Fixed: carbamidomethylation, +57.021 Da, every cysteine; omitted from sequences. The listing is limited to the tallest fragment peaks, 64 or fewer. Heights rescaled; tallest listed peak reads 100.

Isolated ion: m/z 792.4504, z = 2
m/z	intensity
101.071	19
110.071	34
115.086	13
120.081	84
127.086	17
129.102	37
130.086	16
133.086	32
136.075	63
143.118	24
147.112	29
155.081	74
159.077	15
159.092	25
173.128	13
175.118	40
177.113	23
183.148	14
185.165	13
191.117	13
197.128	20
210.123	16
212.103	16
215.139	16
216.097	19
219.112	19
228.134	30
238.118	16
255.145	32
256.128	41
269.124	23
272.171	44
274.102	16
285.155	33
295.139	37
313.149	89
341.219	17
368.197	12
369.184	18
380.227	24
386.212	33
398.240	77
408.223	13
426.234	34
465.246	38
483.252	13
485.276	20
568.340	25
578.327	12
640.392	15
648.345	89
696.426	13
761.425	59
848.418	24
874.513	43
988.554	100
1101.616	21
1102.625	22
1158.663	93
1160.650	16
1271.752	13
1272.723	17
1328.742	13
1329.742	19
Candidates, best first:
  PGTGIGINLIYVNPR, probability 99%
Mods: none; Monoisotopic mass: 1582.8831 Da; Precursor mass error: +2.0 ppm; Explained intensity: 65%; Backbone bonds with an ion: 13 of 14; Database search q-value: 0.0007; From protein: Fatty acid synthase subunit beta (DASC09_062620, A0AAV5QXV4); Location: 645-659; Observed mass: 1582.886 Da; Residues whose order the peaks leave open: P1-G2
Assigned peaks: y8 (988.554), y10 (1158.663), y5 (648.345), b4 (313.149), a5 (398.240), b2 (155.081), imm. Y (136.075), y6 (761.425), y2 (272.171), y7 (874.513), b3 (256.128), y1 (175.118), b6-H2O (465.246), b4-H2O (295.139), b5 (426.234), a4 (285.155), y3 (386.212), y2-NH3 (255.145), a3 (228.134), y4 (485.276), y12 M+1 (1329.742), int(GTG) (216.097), y3-NH3 (369.184), a2 (127.086), int(INL) (341.219), b3-H2O (238.118), int(NP) (212.103), int(GT) (159.077), b5-H2O (408.223), y12 (1328.742), y11 (1271.752), b6 (483.252), b7-H2O (578.327)

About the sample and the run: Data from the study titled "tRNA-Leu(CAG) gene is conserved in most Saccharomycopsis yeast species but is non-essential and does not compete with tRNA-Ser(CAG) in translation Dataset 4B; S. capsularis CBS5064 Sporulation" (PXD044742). Biological source: Saccharomycopsis capsularis. Sample details: strain: CBS 5064; material: cells; treatment: sporulation conditions; medium: YM agar; time: 24 days at 25 °C. Proteolysis: trypsin. Instrument: Q Exactive, HCD.